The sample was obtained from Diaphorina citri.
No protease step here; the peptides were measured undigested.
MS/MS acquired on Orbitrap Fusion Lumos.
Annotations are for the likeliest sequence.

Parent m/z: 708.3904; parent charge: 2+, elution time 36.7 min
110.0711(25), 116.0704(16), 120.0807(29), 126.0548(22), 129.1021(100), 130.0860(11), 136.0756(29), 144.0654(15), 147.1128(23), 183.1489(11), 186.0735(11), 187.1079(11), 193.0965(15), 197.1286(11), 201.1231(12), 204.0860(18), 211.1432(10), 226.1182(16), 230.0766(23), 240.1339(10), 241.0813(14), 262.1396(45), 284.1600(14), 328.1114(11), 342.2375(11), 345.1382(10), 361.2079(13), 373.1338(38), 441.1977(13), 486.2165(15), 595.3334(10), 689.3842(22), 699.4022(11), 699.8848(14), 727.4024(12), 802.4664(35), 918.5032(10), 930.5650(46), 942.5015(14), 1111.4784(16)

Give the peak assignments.
129.10 -> y_1-H2O, 930.57 -> y_8, 262.14 -> y_2, 373.13 -> b_3, 802.47 -> y_7, 230.08 -> int(DN), 147.11 -> y_1, 689.38 -> y_6, 116.07 -> a_1, 144.07 -> b_1, 486.22 -> b_4, 699.88 -> precursor-NH3++, 241.08 -> b_2-H2O, 942.50 -> b_8, 361.21 -> y_3, 727.40 -> b_6, 699.40 -> a_6, 130.09 -> y_1-NH3, 345.14 -> a_3

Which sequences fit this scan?
(+42.01)-TDNIKLTNLVDK
Chance of being right: 99%

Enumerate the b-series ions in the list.
b1, b3, b4, b6 and b8.

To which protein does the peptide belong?
Proton-coupled amino acid transporter-like protein CG1139 isoform X1 (LOC103520642, A0A3Q0JGM2), residues 15 to 26 (shared; other genes: 2).